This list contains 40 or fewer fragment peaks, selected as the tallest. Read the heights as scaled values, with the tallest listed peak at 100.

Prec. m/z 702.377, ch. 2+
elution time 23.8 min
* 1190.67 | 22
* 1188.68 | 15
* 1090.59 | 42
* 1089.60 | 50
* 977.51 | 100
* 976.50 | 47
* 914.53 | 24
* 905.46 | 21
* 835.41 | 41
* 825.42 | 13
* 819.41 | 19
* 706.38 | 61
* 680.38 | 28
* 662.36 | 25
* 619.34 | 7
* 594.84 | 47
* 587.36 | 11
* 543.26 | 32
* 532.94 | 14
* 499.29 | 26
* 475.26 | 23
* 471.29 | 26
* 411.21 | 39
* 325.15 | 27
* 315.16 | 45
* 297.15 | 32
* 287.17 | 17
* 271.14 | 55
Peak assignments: y7 619.34, y8 +S 706.38, y10 +AQ 905.46, y11 +A 976.50, y12 +I 1089.60, y13 +V 1188.68, y13^2 594.84, b3 +NTV 315.16, b5 +IA 499.29, b3-H2O 297.15, b7-H2O 680.38, b9-NH3 825.42, a3 287.17, a5 471.29
Peptide matches:
1) NTVIAAQSGVAGSTK (strong, 90%)
Mods: none
Chemical formula: C58H102N18O22
Calculated mass: 1402.7416 Da
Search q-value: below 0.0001
Protein: UDP-3-O-acylglucosamine N-acyltransferase (lpxD, A0A1M5SPK6)
Residues: 248-262
Species: Flavobacterium johnsoniae

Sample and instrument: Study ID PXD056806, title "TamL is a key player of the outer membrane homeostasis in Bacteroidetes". Sample origin: Flavobacterium johnsoniae. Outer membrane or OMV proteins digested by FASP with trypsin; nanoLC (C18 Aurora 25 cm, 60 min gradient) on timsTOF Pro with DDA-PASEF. The protease here was trypsin. The data come from timsTOF Pro.